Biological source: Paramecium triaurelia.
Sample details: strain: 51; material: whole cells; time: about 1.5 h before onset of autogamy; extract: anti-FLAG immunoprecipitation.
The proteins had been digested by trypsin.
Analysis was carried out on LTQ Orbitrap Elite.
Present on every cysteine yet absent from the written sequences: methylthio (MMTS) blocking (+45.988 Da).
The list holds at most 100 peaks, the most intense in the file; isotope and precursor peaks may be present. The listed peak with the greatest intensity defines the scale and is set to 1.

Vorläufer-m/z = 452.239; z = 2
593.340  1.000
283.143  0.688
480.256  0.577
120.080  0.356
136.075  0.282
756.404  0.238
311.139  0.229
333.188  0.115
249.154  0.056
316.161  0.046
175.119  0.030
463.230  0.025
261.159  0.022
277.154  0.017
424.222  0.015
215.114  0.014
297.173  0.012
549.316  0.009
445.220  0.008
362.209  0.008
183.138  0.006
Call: FYIFTGR
How sure: 0.99
Modified residues: none
Chemical formula: C45H62N10O10
Explained intensity: 98%
Bonds covered: 5 of 6
Observed mass: 902.463 Da
Order taken from the database: T5-G6
Ion assignments: y1 (175.119), y3 (333.188), y4 (480.256), y5 (593.340), y5++ (297.173), y6 (756.404), b2 (311.139), b3 (424.222), y2-NH3 (215.114), y3-NH3 (316.161), y4-NH3 (463.230), a2 (283.143), int. IF (261.159), int. YI (277.154), int. IFT (362.209), Imm-F (120.080), Imm-Y (136.075)